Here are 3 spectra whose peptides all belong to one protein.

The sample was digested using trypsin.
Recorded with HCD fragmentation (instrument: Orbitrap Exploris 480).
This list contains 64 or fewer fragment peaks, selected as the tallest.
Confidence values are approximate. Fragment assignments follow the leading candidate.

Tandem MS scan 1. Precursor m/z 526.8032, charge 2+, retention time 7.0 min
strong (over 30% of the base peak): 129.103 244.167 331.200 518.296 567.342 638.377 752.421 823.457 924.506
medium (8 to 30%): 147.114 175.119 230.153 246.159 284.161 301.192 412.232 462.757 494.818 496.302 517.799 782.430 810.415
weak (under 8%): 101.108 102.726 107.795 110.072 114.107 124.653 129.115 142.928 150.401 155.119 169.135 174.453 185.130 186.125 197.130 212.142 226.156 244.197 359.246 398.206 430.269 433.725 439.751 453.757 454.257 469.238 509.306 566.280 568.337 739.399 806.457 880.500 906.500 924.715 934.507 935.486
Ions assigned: 175.119 [y1], 246.159 [y2], 359.246 [y3], 496.302 [y4], 567.342 [y5], 638.377 [y6], 752.421 [y7], 823.457 [y8], 412.232 [y8^2], 924.506 [y9], 462.757 [y9^2], 230.153 [b2], 301.192 [b3], 439.751 [b9^2], 906.500 [y9-H2O], 453.757 [y9-H2O^2], 212.142 [b2-H2O], 284.161 [b3-NH3], 398.206 [b4-NH3], 469.238 [b5-NH3], 101.108 [a1], 517.799 [parent-H2O^2], 518.296 [parent-NH3^2], 185.130 [internal-LA], 110.072 [immonium H], 129.115 [immonium R]
Proposed peptide: KTANAAHLAR
Probability: 99%
Alternative assignments: none in contention

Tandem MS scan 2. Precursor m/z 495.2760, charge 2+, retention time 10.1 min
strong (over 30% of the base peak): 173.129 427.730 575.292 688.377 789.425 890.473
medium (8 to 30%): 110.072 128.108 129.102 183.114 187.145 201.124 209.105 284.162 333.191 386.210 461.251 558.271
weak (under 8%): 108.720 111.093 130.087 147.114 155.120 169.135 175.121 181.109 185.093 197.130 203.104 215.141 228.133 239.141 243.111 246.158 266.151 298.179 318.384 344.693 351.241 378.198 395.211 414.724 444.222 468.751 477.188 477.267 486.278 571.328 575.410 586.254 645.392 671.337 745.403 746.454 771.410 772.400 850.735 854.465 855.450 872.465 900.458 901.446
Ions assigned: 175.121 [y1], 246.158 [y2], 333.191 [y3], 461.251 [y4], 575.292 [y5], 688.377 [y6], 344.693 [y6^2], 789.425 [y7], 395.211 [y7^2], 890.473 [y8], 201.124 [b2], 444.222 [y4-NH3], 558.271 [y5-NH3], 771.410 [y7-H2O], 772.400 [y7-NH3], 386.210 [y7-H2O^2], 872.465 [y8-H2O], 183.114 [b2-H2O], 284.162 [b3-H2O], 173.129 [a2], 486.278 [parent-H2O^2], 185.093 [internal-TT-H2O], 187.145 [internal-TL-CO], 197.130 [internal-TL-H2O], 203.104 [internal-TT], 215.141 [internal-TL], 243.111 [internal-NQ]
Proposed peptide: VTTLNQSAR
Probability: 99%
Alternative assignments: none in contention

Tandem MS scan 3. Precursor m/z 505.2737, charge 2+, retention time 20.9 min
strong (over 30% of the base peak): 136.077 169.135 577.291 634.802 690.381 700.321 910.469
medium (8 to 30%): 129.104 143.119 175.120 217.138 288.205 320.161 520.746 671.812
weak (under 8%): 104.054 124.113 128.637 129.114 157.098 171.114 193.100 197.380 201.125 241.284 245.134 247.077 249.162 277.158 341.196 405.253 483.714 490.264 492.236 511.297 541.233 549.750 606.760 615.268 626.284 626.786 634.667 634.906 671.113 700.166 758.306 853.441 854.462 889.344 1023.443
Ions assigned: 175.120 [y1], 288.205 [y2], 490.264 [y4], 577.291 [y5], 690.381 [y6], 853.441 [y7], 910.469 [y8], 157.098 [b2], 320.161 [b3], 129.104 [a2], 201.125 [internal-LS], 249.162 [internal-YL-CO], 277.158 [internal-YL], 129.114 [immonium R], 136.077 [immonium Y]
Proposed peptide: VGYLSSDLR
Probability: 99%
Alternative assignments: none in contention

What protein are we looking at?
Glycosyl transferase (C3Y92_04795, A0A4P6HJ42, Solidesulfovibrio carbinolicus).

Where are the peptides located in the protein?
VTTLNQSAR (133-141), VGYLSSDLR (251-259), KTANAAHLAR (483-492).

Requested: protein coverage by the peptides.
Of the 672 residues in the protein, the peptides cover 28, or 4%.